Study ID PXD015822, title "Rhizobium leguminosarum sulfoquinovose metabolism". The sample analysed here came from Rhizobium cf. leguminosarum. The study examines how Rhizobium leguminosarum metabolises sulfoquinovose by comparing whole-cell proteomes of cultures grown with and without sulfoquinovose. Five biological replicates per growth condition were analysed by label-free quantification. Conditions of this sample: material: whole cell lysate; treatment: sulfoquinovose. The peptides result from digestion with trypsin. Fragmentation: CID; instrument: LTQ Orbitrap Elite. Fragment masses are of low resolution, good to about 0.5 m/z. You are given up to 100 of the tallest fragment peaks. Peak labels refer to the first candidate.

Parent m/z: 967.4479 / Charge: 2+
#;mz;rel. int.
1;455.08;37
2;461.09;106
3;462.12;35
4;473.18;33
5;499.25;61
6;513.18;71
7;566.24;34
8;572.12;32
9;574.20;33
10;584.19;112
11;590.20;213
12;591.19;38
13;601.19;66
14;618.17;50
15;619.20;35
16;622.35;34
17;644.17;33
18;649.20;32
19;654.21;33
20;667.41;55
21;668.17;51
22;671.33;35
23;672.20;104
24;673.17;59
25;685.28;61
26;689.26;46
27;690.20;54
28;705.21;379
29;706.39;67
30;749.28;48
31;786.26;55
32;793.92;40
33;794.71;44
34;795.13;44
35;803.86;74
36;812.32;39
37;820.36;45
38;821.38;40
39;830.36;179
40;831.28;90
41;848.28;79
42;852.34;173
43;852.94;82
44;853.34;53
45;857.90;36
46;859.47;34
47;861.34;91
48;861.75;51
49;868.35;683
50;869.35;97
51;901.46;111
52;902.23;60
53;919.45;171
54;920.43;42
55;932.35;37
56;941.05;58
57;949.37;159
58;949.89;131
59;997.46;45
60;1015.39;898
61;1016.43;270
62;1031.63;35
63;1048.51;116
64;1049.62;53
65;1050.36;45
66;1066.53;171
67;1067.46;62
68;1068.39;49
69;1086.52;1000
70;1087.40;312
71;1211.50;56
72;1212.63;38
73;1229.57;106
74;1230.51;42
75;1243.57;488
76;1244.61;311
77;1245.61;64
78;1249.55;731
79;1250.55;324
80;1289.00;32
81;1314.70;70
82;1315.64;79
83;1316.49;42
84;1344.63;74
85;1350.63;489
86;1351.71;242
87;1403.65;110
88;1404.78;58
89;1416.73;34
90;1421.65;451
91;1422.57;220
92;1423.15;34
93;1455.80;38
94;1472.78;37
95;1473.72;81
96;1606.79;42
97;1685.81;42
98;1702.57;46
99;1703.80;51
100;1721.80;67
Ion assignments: 461.09: y5 | 462.12: y5+i | 513.18: b5 | 566.24: b6-18 | 584.19: b6 | 590.20: y6 | 591.19: y6+i | 667.41: b7-18 | 685.28: b7 | 705.21: y7 | 706.39: y7+i | 803.86: y15^2 | 820.36: a8 | 830.36: b8-18 | 831.28: b8-18+i | 852.34: y16-18^2 | 861.34: y16^2 | 868.35: y8 | 869.35: y8+i | 901.46: b9-18 | 919.45: b9 | 920.43: b9+i | 997.46: y9-18 | 1015.39: y9 | 1016.43: y9+i | 1048.51: b10-18 | 1066.53: b10 | 1067.46: b10+i | 1086.52: y10 | 1087.40: y10+i | 1211.50: b11-18 | 1229.57: b11 | 1230.51: b11+i | 1249.55: y11 | 1250.55: y11+i | 1344.63: b12 | 1350.63: y12 | 1351.71: y12+i | 1403.65: y13-18 | 1404.78: y13-18+i | 1421.65: y13 | 1422.57: y13+i | 1473.72: b13 | 1606.79: y15 | 1685.81: b16-17 | 1721.80: y16
Shortlist:
#1 LVN(deam)GQATYAFYDEGTAGR [confident, 98%]
Mods: deamidation on N3; Elemental formula: C85H124N22O30; Bond coverage: 11 of 17; Observed mass: 1932.881 Da; Stretches of unproven order: L1-V2, G4-Q5, G14-R18